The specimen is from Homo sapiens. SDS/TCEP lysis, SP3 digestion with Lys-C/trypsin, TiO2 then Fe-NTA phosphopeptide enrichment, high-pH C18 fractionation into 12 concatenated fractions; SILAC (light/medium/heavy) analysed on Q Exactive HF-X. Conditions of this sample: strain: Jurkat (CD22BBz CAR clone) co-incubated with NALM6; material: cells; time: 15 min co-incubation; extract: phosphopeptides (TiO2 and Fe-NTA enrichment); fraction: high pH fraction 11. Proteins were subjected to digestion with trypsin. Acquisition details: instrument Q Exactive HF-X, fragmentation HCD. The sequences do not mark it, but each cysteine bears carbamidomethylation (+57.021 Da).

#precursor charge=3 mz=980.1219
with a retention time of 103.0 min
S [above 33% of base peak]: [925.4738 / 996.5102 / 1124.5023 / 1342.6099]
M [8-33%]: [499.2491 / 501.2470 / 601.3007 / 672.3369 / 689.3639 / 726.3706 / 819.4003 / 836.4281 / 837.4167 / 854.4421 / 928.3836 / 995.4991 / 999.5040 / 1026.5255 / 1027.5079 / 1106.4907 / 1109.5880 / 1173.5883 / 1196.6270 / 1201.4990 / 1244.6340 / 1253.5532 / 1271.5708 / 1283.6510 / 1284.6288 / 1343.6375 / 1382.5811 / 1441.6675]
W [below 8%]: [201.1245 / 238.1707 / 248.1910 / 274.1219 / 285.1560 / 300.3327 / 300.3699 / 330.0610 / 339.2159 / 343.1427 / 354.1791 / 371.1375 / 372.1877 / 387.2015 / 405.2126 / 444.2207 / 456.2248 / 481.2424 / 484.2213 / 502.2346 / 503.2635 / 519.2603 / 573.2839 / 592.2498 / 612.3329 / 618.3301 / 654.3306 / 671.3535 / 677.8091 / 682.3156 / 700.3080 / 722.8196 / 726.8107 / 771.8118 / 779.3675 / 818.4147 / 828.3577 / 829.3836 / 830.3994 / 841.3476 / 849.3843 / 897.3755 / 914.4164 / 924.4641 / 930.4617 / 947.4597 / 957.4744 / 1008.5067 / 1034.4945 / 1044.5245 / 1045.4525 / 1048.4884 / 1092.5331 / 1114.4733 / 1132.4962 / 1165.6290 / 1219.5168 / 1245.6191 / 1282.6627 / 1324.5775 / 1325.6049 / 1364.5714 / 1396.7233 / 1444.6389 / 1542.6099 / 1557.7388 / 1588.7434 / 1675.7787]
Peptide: TALS[+79.9663]EDR[+6.0201]WSSYCLSSLAAQNICTSK[+4.0251], medium; T[+79.9663]ALSEDR[+6.0201]WSSYCLSSLAAQNICTSK[+4.0251], very low
Fragment matches under the best match:
y2 +SK[+4.0251] 238.17
y3 +T 339.22
y4 +C 499.25
y5 +I 612.33
y6 +N 726.37
y7 +Q 854.44
y8 +A 925.47
y9 +A 996.51
y10 +L 1109.59
y11 +S 1196.63
y12 +S 1283.65
y13 +L 1396.72
y17^2+ 947.46
b8 1045.45
b9 +S 1132.50
b10 +S 1219.52
b11 +Y 1382.58
b12 +C 1542.61
b12^2+ 771.81
b13^2+ +L 828.36
y4-18 481.24
y7-18 836.43
y7-17 837.42
b7-18 841.35
b9-98 1034.49
b9-18 1114.47
b10-18 1201.50
b11-18 1364.57
b12-98 1444.64
b12-98^2+ 722.82
b13-98 1557.74
b13-98^2+ 779.37